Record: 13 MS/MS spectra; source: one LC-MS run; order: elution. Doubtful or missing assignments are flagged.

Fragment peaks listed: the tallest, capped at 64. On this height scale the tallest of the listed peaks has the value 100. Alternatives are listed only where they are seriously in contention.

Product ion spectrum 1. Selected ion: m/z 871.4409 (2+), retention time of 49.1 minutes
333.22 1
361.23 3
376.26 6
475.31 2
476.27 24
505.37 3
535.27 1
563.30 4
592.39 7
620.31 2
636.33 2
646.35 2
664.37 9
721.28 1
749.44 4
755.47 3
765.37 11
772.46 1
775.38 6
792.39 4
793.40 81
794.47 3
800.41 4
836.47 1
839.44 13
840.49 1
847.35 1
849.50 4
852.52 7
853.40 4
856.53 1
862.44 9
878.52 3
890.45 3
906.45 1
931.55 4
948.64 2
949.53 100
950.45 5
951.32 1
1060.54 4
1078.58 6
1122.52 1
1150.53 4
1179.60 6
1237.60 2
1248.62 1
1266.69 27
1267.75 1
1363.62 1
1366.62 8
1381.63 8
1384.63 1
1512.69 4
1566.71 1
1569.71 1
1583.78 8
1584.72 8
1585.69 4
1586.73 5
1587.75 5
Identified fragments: 376.26 [y1 +K(+229.16)], 505.37 [y2 +Q(+0.98)], 592.39 [y3 +S], 755.47 [y4 +Y], 852.52 [y5 +P], 949.53 [y6 +P], 475.31 [y6 2+], 1078.58 [y7 +E], 1179.60 [y8 +T], 1266.69 [y9 +S], 1381.63 [y10 +D], 361.23 [b1 +(+229.16)-M], 476.27 [b2 +D], 563.30 [b3 +S], 664.37 [b4 +T], 793.40 [b5 +E], 890.45 [b6 +P], 1150.53 [b8 +PY], 1237.60 [b9 +S], 1366.62 [b10 +Q(+0.98)], 931.55 [y6-H2O], 1060.54 [y7-H2O], 1248.62 [y9-H2O], 646.35 [b4-H2O], 775.38 [b5-H2O], 333.22 [a1], 535.27 [a3], 636.33 [a4], 765.37 [a5], 862.44 [precursor-H2O 2+], 794.47 [b5 isotope], 853.40 [y5 isotope], 950.45 [y6 isotope], 1267.75 [y9 isotope]
Suggested sequence: (+229.16)-MDSTEPPYSQ(+0.98)K(+229.16)
Estimated confidence: 0.99
Theoretical neutral mass: 1740.8646 Da
Neutral mass: 1740.867 Da
Order not fixed by the main ion series: none

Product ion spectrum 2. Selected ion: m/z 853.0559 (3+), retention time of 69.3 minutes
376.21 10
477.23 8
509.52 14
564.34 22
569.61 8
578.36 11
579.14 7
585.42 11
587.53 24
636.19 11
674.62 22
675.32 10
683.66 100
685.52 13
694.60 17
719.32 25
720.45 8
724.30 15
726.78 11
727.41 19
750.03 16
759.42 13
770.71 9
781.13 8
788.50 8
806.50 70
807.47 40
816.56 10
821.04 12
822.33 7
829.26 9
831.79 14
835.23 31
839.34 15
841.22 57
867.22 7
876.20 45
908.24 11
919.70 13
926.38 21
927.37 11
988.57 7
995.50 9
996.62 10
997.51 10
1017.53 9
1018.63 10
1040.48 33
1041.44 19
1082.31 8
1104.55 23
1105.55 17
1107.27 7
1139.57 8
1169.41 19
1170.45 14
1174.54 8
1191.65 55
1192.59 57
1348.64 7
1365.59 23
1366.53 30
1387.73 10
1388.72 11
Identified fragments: 376.21 [y3 +NSR], 477.23 [y4 +T], 564.34 [y5 +S], 724.30 [y6 +C(+57.02)], 839.34 [y7 +D], 926.38 [y8 +S], 1169.41 [y10 +EN], 585.42 [y10 2+], 1365.59 [y12 +PV], 683.66 [y12 2+], 726.78 [y13 2+ +S], 770.71 [y14 2+ +S], 876.20 [y17 2+ +PGG], 919.70 [y18 2+ +S], 1107.27 [y21 2+ +DFN], 719.32 [b4], 806.50 [b5 +S], 1017.53 [b8 +PGG], 1104.55 [b9 +S], 1387.73 [b12 +SPV], 694.60 [b12 2+], 822.33 [y7-NH3], 1348.64 [y12-NH3], 788.50 [b5-H2O], 1174.54 [b10-NH3], 685.52 [b12-H2O 2+], 750.03 [b13-H2O 2+], 1040.48 [y9 or b18 2+], 1191.65 [b21 2+ or b10], 720.45 [b4 isotope], 807.47 [b5 isotope], 927.37 [y8 isotope], 1105.55 [b9 isotope], 1170.45 [y10 isotope], 1388.72 [b12 isotope]
Suggested sequence: (+229.16)-LDFNSPGGSSPVENSDC(+57.02)STNSR via the M+1 peak
Estimated confidence: 0.95
Theoretical neutral mass: 2555.1397 Da
Neutral mass: 2556.146 Da (M+1 peak)
Order not fixed by the main ion series: D2-N4, P6-G8, P11-V12, E13-N14, N20-R22

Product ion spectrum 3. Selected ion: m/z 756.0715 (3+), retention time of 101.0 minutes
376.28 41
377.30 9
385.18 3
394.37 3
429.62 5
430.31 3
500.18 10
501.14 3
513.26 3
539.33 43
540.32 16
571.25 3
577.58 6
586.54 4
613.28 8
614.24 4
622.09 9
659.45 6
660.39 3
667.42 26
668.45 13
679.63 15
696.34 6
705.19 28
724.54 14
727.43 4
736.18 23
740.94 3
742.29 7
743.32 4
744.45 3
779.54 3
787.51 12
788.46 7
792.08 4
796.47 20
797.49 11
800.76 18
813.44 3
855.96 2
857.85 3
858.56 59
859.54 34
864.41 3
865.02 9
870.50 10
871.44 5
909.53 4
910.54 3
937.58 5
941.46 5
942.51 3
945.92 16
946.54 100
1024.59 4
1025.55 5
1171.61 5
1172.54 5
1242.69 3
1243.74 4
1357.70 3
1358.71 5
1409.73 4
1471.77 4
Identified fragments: 376.28 [y1 +K(+229.16)], 539.33 [y2 +Y], 667.42 [y3 +Q], 796.47 [y4 +E], 909.53 [y5 +L], 705.19 [y10 2+], 430.31 [b2 +(+229.16)-IS], 659.45 [b4 +TQ], 787.51 [b5 +Q], 858.56 [b6 +A], 1171.61 [b9 +PSE], 586.54 [b9 2+], 1242.69 [b10 +A], 622.09 [b10 2+], 1357.70 [b11 +D], 679.63 [b11 2+], 736.18 [b12 2+ +L], 800.76 [b13 2+ +E], 864.41 [b14 2+ +Q], 945.92 [b15 2+ +Y], 1025.55 [b8-NH3], 377.30 [y1 isotope], 540.32 [y2 isotope], 660.39 [b4 isotope], 668.45 [y3 isotope], 788.46 [b5 isotope], 797.49 [y4 isotope], 859.54 [b6 isotope], 910.54 [y5 isotope]
Suggested sequence: (+229.16)-ISTQQAPSEADLEQYK(+229.16)
Estimated confidence: 0.99
Theoretical neutral mass: 2265.1894 Da
Neutral mass: 2265.193 Da
Order not fixed by the main ion series: I1-S2, T3-Q4, P7-E9

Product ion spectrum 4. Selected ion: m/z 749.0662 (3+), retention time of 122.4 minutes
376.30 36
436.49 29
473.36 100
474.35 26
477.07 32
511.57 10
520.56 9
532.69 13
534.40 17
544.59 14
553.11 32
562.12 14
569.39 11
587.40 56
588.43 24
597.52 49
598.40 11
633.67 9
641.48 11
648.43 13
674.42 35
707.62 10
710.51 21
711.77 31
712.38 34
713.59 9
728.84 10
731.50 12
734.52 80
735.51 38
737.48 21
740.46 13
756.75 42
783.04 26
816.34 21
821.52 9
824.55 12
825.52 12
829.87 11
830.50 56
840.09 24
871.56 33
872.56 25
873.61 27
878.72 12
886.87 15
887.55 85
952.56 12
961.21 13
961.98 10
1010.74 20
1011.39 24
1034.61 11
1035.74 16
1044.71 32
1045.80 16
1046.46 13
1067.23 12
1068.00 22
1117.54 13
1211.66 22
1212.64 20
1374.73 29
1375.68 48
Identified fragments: 376.30 [y1 +K(+229.16)], 473.36 [y2 +P], 587.40 [y3 +N], 734.52 [y4 +F], 871.56 [y5 +H], 436.49 [y5 2+], 1034.61 [y6 +Y], 553.11 [y7 2+ +A], 711.77 [y10 2+ +QST], 710.51 [b4], 824.55 [b5 +N], 952.56 [b6 +Q], 520.56 [b7 2+ +S], 1211.66 [b9 +TA], 1374.73 [b10 +Y], 756.75 [b11 2+ +H], 829.87 [b12 2+ +F], 886.87 [b13 2+ +N], 569.39 [a3 or y3-H2O], 597.52 [b9-H2O 2+ or b3], 474.35 [y2 isotope], 588.43 [y3 isotope], 735.51 [y4 isotope], 1212.64 [b9 isotope]
Suggested sequence: (+229.16)-GFYLNQSTAYHFNPK(+229.16)
Estimated confidence: 0.99
Theoretical neutral mass: 2244.1733 Da
Neutral mass: 2244.177 Da
Order not fixed by the main ion series: G1-L4

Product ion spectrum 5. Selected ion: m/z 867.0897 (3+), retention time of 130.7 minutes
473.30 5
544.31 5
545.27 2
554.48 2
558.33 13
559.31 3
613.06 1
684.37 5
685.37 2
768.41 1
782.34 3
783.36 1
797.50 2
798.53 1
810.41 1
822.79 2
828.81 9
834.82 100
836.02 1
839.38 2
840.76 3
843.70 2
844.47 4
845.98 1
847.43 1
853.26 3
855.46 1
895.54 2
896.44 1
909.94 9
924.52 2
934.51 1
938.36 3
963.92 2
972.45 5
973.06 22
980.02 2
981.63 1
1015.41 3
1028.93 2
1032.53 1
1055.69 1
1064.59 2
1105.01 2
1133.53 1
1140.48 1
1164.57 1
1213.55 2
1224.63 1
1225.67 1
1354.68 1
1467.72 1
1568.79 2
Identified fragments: 558.33 [y5], 782.34 [y7 +GS(+79.97)], 895.54 [y8 +L], 473.30 [b2 +(+229.16)-QD], 544.31 [b3 +A], 853.26 [b14 2+], 909.94 [b15 2+ +L], 1213.55 [b21 2+], 684.37 [y7-H3PO4], 797.50 [y8-H3PO4], 934.51 [y9-H3PO4], 972.45 [b17-H3PO4 2+], 1064.59 [b19-H3PO4 2+], 834.82 [precursor-H3PO4 3+], 545.27 [b3 isotope], 559.31 [y5 isotope], 685.37 [y7-H3PO4 isotope], 783.36 [y7 isotope], 798.53 [y8-H3PO4 isotope], 896.44 [y8 isotope]
Suggested sequence: (+229.16)-QDAPPWGSGVELTHLGS(+79.97)PSAQR
Estimated confidence: 0.98
Theoretical neutral mass: 2598.2431 Da
Neutral mass: 2598.247 Da
Order not fixed by the main ion series: Q1-D2, P4-H14, G16-S17, P18-Q21

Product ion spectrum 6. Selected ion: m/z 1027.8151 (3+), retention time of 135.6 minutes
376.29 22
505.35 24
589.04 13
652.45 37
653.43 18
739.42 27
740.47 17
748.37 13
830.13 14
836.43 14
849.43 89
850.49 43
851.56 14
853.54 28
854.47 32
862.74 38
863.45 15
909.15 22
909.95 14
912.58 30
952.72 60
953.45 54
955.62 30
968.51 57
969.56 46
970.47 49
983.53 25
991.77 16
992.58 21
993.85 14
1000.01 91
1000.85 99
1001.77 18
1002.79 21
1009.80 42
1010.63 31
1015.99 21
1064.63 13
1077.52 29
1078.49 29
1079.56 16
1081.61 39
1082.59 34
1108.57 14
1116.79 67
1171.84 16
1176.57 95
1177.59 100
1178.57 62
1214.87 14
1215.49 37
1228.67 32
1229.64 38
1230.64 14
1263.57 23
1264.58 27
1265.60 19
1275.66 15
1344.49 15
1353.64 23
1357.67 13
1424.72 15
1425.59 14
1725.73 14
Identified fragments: 376.29 [y1 +K(+229.16)], 505.35 [y2 +E], 652.45 [y3 +F], 739.42 [y4 +S], 968.51 [y6 +DN], 1081.61 [y7 +L], 1228.67 [y8 +F], 909.15 [y13 2+], 952.72 [y14 2+ +S], 748.37 [b4], 849.43 [b5 +T], 1077.52 [b7 +PM], 1176.57 [b8 +V], 589.04 [b8 2+], 1263.57 [b9 +S], 862.74 [b13 2+], 1000.01 [b15 2+ +QF], 1214.87 [b19 2+], 836.43 [y5-NH3], 1064.63 [y7-NH3], 853.54 [y5 or b13-H2O 2+], 653.43 [y3 isotope], 850.49 [b5 isotope]
Suggested sequence: (+229.16)-QQM(+15.99)DTPMVSC(+57.02)GNEQFLDNSFEK(+229.16) via the M+2 peak
Estimated confidence: 0.95
Theoretical neutral mass: 3078.4139 Da
Neutral mass: 3080.423 Da (M+2 peak)
Order not fixed by the main ion series: Q1-D4, P6-M7, C10-E13, D17-N18

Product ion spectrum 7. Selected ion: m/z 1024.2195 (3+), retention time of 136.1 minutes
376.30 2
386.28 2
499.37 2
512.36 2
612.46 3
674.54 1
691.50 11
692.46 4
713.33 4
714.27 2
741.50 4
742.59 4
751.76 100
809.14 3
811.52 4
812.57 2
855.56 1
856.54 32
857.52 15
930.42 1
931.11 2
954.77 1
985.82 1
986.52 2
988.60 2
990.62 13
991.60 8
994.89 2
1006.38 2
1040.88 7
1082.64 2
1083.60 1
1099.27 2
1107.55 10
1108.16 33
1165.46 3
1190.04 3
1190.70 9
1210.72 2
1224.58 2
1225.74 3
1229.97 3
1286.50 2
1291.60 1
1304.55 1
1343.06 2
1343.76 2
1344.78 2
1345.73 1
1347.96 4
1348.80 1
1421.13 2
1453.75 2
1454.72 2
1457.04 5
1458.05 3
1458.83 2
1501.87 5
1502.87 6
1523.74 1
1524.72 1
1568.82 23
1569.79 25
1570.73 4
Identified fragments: 691.50 [y4], 990.62 [y7 +PSD], 1501.87 [y10 +PGK(+229.16)], 751.76 [y10 2+], 809.14 [y11 2+ +D], 1107.55 [y17 2+], 1286.50 [y20 2+ +LED], 386.28 [b2 +(+229.16)-GV], 499.37 [b3 +L], 612.46 [b4 +L], 741.50 [b5 +E], 856.54 [b6 +D], 1082.64 [b8 +PE], 1210.72 [b9 +Q], 1453.75 [b12 +GGE], 1568.82 [b13 +D], 1040.88 [b16 2+ +PGK(+229.16)], 1190.04 [b19 2+ +PSD], 1225.74 [b20 2+ +A], 692.46 [y4 isotope], 857.52 [b6 isotope], 991.60 [y7 isotope], 1083.60 [b8 isotope], 1454.72 [b12 isotope], 1502.87 [y10 isotope], 1569.79 [b13 isotope]
Suggested sequence: (+229.16)-GVLLEDPEQGGEDPGK(+229.16)PSDAMLK(+229.16) via the M+1 peak
Estimated confidence: 0.98
Theoretical neutral mass: 3068.6309 Da
Neutral mass: 3069.637 Da (M+1 peak)
Order not fixed by the main ion series: G1-V2, P7-E8, G10-E12, P14-K16, P17-D19, M21-K23

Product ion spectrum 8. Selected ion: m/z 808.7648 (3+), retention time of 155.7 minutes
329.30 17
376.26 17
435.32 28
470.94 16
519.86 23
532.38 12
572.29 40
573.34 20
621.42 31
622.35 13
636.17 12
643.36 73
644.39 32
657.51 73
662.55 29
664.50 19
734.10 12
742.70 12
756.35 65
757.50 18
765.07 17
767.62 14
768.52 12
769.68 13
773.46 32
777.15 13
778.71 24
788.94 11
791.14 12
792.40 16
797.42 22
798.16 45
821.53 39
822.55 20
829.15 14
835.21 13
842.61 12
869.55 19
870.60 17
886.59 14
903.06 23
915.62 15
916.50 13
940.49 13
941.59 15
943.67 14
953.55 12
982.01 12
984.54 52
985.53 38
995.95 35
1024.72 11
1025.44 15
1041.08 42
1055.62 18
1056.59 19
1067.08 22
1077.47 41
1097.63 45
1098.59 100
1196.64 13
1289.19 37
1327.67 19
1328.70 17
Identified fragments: 572.29 [y4], 643.36 [y5 +A], 756.35 [y6 +I], 869.55 [y7 +L], 940.49 [y8 +A], 470.94 [y8 2+], 1055.62 [y9 +D], 636.17 [y11 2+ +SQ], 1327.67 [y12 +G], 664.50 [y12 2+], 821.53 [b5], 984.54 [b6 +Y], 1097.63 [b7 +I], 778.71 [b12 2+], 835.21 [b13 2+ +L], 995.95 [b16 2+ +IAH], 1077.47 [b17 2+ +Y], 734.10 [b11-H2O 2+], 435.32 [y3 or y7 2+], 621.42 [b9 2+ or b3], 573.34 [y4 isotope], 644.39 [y5 isotope], 757.50 [y6 isotope], 822.55 [b5 isotope], 985.53 [b6 isotope], 1328.70 [y12 isotope]
Suggested sequence: (+229.16)-IYN(+0.98)SIYIGSQDALIAHYPR
Estimated confidence: 0.90
Theoretical neutral mass: 2423.2688 Da
Neutral mass: 2423.273 Da
Order not fixed by the main ion series: I1-I5, S9-Q10, P18-R19

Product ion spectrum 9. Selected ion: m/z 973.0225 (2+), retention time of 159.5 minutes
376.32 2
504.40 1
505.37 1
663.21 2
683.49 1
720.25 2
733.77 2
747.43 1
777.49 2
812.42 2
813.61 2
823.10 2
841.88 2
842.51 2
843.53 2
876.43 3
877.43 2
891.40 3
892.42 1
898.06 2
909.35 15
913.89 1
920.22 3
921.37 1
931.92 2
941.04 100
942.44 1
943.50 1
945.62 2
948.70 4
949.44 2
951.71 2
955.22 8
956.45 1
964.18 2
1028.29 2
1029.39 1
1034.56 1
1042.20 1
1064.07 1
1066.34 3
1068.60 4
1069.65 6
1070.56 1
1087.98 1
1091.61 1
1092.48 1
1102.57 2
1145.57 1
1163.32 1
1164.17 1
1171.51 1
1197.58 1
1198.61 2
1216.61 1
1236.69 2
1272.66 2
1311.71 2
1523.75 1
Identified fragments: 1068.60 [y9], 876.43 [b6], 955.22 [b7-H2O], 1198.61 [b9-NH3]
Suggested sequence: (+229.16)-GAM(+15.99)ELEPELLLQEAR via the M+1 peak
Estimated confidence: 0.40
Neutral mass: 1944.030 Da (M+1 peak)

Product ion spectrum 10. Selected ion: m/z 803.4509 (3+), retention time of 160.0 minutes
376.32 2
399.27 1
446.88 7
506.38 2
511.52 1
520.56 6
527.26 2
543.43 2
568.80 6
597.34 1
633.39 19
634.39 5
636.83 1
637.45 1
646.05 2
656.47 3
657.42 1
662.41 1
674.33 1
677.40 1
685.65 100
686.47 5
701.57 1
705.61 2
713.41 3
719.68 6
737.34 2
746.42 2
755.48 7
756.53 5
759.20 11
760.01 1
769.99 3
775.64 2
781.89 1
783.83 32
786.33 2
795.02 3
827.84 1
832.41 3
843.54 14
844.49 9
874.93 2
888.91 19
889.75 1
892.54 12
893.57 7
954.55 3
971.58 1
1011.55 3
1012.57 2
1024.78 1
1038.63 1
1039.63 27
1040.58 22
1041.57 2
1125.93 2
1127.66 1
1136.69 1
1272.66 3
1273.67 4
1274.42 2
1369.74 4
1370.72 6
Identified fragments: 633.39 [y3 +PC(+57.02)K(+229.16)], 843.54 [y5 +PI], 1369.74 [y10], 685.65 [y10 2+], 759.20 [y11 2+ +F], 656.47 [b4], 755.48 [b5 +V], 892.54 [b6 +H], 446.88 [b6 2+], 1039.63 [b7 +F], 520.56 [b7 2+], 1136.69 [b8 +P], 568.80 [b8 2+], 719.68 [b11 2+ +PGF], 783.83 [b12 2+ +Q], 888.91 [b14 2+ +PI], 954.55 [y6-NH3], 634.39 [y3 isotope], 657.42 [b4 isotope], 844.49 [y5 isotope], 893.57 [b6 isotope], 1040.58 [b7 isotope]
Suggested sequence: (+229.16)-QANLVHFPPGFQPIPC(+57.02)K(+229.16)
Estimated confidence: 0.99
Theoretical neutral mass: 2407.3240 Da
Neutral mass: 2407.331 Da
Order not fixed by the main ion series: Q1-L4, P9-F11, P13-I14, P15-K17

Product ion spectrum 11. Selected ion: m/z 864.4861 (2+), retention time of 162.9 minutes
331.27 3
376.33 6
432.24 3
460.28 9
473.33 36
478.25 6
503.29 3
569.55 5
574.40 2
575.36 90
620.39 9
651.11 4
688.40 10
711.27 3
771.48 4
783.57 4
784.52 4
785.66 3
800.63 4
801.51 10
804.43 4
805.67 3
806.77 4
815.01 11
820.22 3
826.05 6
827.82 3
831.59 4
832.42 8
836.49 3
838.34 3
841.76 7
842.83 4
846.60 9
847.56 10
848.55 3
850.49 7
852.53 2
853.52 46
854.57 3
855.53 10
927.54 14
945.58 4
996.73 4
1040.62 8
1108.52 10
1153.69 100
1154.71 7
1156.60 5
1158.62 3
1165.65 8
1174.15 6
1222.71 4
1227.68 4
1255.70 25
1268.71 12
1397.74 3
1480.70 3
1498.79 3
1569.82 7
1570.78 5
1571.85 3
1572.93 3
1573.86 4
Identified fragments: 376.33 [y1 +K(+229.16)], 473.33 [y2 +P], 620.39 [y3 +F], 783.57 [y4 +Y], 927.54 [y6 +GS], 1040.62 [y7 +L], 1153.69 [y8 +L], 1268.71 [y9 +N(+0.98)], 1397.74 [y10 +E], 331.27 [b1 +(+229.16)-T], 460.28 [b2 +E], 575.36 [b3 +N(+0.98)], 688.40 [b4 +L], 801.51 [b5 +L], 945.58 [b7 +GS], 1108.52 [b8 +Y], 1255.70 [b9 +F], 852.53 [y5-H2O], 853.52 [y5-NH3], 432.24 [a2], 1227.68 [a9], 855.53 [precursor-H2O 2+], 854.57 [y5-NH3 isotope], 1154.71 [y8 isotope]
Suggested sequence: (+229.16)-TEN(+0.98)LLGSYFPK(+229.16)
Estimated confidence: 0.98
Theoretical neutral mass: 1726.9547 Da
Neutral mass: 1726.958 Da
Order not fixed by the main ion series: G6-S7

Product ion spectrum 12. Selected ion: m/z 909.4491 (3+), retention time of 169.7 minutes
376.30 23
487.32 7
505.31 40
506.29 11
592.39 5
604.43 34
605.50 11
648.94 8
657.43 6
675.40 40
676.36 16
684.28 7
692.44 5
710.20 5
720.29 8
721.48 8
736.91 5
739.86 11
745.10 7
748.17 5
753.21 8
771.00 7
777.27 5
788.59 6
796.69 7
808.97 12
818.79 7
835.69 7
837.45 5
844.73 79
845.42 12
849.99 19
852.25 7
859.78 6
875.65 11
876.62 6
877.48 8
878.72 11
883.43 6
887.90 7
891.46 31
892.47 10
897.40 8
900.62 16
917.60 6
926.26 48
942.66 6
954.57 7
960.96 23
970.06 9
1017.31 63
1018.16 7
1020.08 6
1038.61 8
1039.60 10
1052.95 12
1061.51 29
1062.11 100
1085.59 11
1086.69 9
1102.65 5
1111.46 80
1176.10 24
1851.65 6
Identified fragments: 376.30 [y1 +K(+229.16)], 505.31 [y2 +E], 604.43 [y3 +V], 675.40 [y4 +A], 788.59 [y5 +L], 875.65 [y6 +S], 1038.61 [y7 +Y], 954.57 [b6], 1085.59 [b7 +M], 745.10 [b10 2+ +C(+57.02)NE], 808.97 [b11 2+ +Q], 844.73 [b12 2+ +A], 926.26 [b13 2+ +Y], 1061.51 [b16 2+ +SLA], 1111.46 [b17 2+ +V], 487.32 [y2-H2O], 657.43 [y4-H2O], 877.48 [y13-H2O 2+], 1017.31 [b15-H2O 2+], 692.44 [a4], 506.29 [y2 isotope], 605.50 [y3 isotope], 676.36 [y4 isotope], 876.62 [y6 isotope], 1086.69 [b7 isotope]
Suggested sequence: (+229.16)-LDYVSM(+15.99)MC(+57.02)NEQAYSLAVEK(+229.16) via the M+1 peak
Estimated confidence: 0.45
Not ruled out: (+229.16)-LDYVSM(+15.99)MC(+57.02)N(+0.98)EQAYSLAVEK(+229.16) (confidence 0.30); (+229.16)-LDYVSMM(+15.99)C(+57.02)NEQAYSLAVEK(+229.16) via the M+1 peak (confidence 0.10); (+229.16)-LDYVSM(+15.99)MC(+57.02)NEQ(+0.98)AYSLAVEK(+229.16) (confidence 0.10)
Neutral mass: 2725.325 Da (M+1 peak)

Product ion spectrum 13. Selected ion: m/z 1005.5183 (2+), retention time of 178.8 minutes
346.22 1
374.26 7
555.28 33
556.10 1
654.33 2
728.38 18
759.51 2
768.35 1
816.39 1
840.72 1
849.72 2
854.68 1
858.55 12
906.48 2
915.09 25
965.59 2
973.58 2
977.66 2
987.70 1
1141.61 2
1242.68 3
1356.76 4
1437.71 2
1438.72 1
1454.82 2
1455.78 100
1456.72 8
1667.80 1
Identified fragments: 555.28 [y4], 654.33 [y5 +V], 768.35 [y6 +N], 1141.61 [b8], 1242.68 [b9 +T], 1356.76 [b10 +N], 1455.78 [b11 +V], 1437.71 [b11-H2O], 556.10 [y4 isotope], 1456.72 [b11 isotope]
Suggested sequence: (+229.16)-IPVTDEEQTNVPYIY
Estimated confidence: 0.90
Theoretical neutral mass: 2009.0196 Da
Neutral mass: 2009.022 Da
Order not fixed by the main ion series: I1-Q8, P12-Y15

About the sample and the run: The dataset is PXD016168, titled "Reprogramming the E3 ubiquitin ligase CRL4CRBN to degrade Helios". The material is from Homo sapiens. Experimental condition: run type: fraction series; strain: Jurkat; material: cells; health: T-cell acute lymphoblastic leukemia cell line; time: 4 hours; tmt channels: vehicle (DMSO) x3, ALV1 1 µM, ALV2 1 µM; fraction: 7. Proteolysis was carried out with trypsin. Mass spectrometer: Orbitrap Fusion Lumos. Fragmentation method: CID. Fragment masses are of low resolution, good to about 0.5 m/z.